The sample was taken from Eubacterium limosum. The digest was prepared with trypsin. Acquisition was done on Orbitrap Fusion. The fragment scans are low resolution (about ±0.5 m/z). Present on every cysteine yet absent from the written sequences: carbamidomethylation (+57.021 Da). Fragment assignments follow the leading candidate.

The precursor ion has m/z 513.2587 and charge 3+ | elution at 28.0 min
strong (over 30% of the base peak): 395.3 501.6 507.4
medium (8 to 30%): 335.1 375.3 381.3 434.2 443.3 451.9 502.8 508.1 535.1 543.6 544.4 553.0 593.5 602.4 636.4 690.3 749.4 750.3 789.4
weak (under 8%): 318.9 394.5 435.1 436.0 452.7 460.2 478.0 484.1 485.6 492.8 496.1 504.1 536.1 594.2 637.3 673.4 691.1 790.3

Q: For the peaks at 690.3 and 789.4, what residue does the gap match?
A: The residue matching the gap of 99.1 is valine (V), residue mass 99.1.

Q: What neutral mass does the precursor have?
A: The expression (m/z − 1.00728) × 3 evaluates to 1536.754 Da.

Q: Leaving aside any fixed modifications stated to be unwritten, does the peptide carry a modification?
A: Negative.

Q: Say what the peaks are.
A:
335.1 → y2
434.2 → y3
636.4 → y5
749.4 → y6
375.3 → y6++
690.3 → b6
789.4 → b7
395.3 → b7++
451.9 → b8++
553.0 → b10++
602.4 → b11++
593.5 → b11-H2O++
507.4 → p-H2O+++
435.1 → y3 isotope
637.3 → y5 isotope
691.1 → b6 isotope
750.3 → y6 isotope
790.3 → b7 isotope

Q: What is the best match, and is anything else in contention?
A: AHYGNFVLTTVCR
Chance of being right: 0.99
Close rivals: n/a

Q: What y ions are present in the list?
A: y2, y3, y5 and y6.

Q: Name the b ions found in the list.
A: b6, b7, b8, b10 and b11.